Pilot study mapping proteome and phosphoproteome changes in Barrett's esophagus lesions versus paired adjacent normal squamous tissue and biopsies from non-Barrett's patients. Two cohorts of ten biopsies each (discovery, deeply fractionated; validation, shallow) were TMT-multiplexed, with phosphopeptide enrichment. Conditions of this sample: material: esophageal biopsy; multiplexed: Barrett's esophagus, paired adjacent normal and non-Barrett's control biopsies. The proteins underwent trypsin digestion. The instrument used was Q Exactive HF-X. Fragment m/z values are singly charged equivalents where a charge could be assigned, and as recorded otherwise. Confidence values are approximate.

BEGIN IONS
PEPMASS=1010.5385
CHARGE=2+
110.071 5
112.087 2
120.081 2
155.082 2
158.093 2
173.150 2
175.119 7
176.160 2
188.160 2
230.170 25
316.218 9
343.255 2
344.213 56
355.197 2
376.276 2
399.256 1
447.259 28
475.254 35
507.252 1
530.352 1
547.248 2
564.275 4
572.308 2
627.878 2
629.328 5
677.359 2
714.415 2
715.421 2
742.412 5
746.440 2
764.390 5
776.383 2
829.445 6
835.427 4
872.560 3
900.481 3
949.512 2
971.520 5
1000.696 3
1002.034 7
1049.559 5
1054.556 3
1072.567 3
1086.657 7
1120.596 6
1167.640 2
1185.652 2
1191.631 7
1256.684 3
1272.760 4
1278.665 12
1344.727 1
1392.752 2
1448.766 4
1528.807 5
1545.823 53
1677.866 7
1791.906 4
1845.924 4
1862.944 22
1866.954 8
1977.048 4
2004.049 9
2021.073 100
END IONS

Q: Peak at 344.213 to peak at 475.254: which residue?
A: Gap of 131.041 observed, consistent with residue mass 131.040 for methionine (M).

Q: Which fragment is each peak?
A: y1 +R (175.119), y5 (507.252), y6 +G (564.275), y7 +L (677.359), y8 +S (764.390), y9 +A (835.427), y11 +TL (1049.559), y12 +A (1120.596), y13 +A (1191.631), y14 +S (1278.665), y16 +GL (1448.766), y17 +P (1545.823), b1 +[+229.1629]-N (344.213), b2 +M (475.254), b3 +P (572.308), b4 +G (629.328), b5 +L (742.412), b6 +S (829.445), b7 +A (900.481), b8 +A (971.520), b9 +T (1072.567), b10 +L (1185.652), b11 +A (1256.684), y1-NH3 (158.093), y6-NH3 (547.248), y17-NH3 (1528.807), b9-H2O (1054.556), b10-H2O (1167.640), a1 (316.218), a2 (447.259), a5 (714.415), parent-NH3++ (1002.034), internal-PG (155.082), internal-PGLS (355.197), imm R-NH3 (112.087), cleaved tag (230.170)

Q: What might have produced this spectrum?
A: [+229.1629]-NMPGLSAATLASLGGTSSR, firm

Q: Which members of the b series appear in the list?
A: b1, b2, b3, b4, b5, b6, b7, b8, b9, b10 and b11.